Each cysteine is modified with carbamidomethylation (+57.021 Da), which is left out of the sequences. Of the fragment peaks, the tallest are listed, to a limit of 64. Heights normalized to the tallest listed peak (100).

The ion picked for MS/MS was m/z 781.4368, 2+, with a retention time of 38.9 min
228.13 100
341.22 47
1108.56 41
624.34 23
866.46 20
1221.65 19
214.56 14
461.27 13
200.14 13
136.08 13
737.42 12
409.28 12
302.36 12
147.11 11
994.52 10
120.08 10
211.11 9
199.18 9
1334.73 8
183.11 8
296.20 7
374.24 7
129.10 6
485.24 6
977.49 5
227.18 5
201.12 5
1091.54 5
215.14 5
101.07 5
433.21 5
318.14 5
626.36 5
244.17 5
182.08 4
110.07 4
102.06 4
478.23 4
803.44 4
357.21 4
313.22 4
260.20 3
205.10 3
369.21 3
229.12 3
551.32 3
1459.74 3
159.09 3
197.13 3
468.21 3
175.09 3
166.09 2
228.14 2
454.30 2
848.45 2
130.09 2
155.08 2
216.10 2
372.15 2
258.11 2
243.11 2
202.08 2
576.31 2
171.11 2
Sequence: INLLNQEIYSNIK (secure)
Mods: none
Calculated mass: 1560.8512 Da
Intensity explained: 76%
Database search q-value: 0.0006
Source protein: AsmA domain-containing protein (lpg0900, Q5ZX33)
Observed mass: 1560.859 Da
Stretches of unproven order: I1-N2
Fragment annotation:
228.13 100 b(2)
341.22 47 b(3)
1108.56 41 y(9)
624.34 23 y(5)
866.46 20 y(7)
1221.65 19 y(10)
214.56 14 ?
461.27 13 y(4)
200.14 13 a(2)
136.08 13 imm(Y)
737.42 12 y(6)
409.28 12 ?
302.36 12 ?
147.11 11 y(1)
994.52 10 y(8)
120.08 10 ?
211.11 9 b(2)-NH3
199.18 9 internal LL-CO
1334.73 8 y(11)
183.11 8 ?
296.20 7 ?
374.24 7 y(3)
129.10 6 y(1)-H2O
485.24 6 internal LNQE
977.49 5 y(8)-NH3
227.18 5 internal LL
201.12 5 ?
1091.54 5 y(9)-NH3
215.14 5 ?
101.07 5 imm(Q)
433.21 5 ?
318.14 5 ?
626.36 5 ?
244.17 5 ?
182.08 4 ?
110.07 4 ?
102.06 4 imm(E)
478.23 4 internal IYSN
803.44 4 ?
357.21 4 y(3)-NH3
313.22 4 a(3)
260.20 3 y(2)
205.10 3 ?
369.21 3 y(6)^2
229.12 3 ?
551.32 3 b(5)-NH3
1459.74 3 ?
159.09 3 ?
197.13 3 ?
468.21 3 ?
175.09 3 ?
166.09 2 ?
228.14 2 ?
454.30 2 b(4)
848.45 2 y(7)-H2O
130.09 2 y(1)-NH3
155.08 2 ?
216.10 2 ?
372.15 2 internal NQE
258.11 2 internal QE
243.11 2 internal NQ
202.08 2 internal SN
576.31 2 ?
171.11 2 ?

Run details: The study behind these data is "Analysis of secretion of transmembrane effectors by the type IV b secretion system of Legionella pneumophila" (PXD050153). Source species: Legionella pneumophila. Enzymatic digestion was performed using trypsin. The mass spectrometer used was Q Exactive, with HCD as the fragmentation method.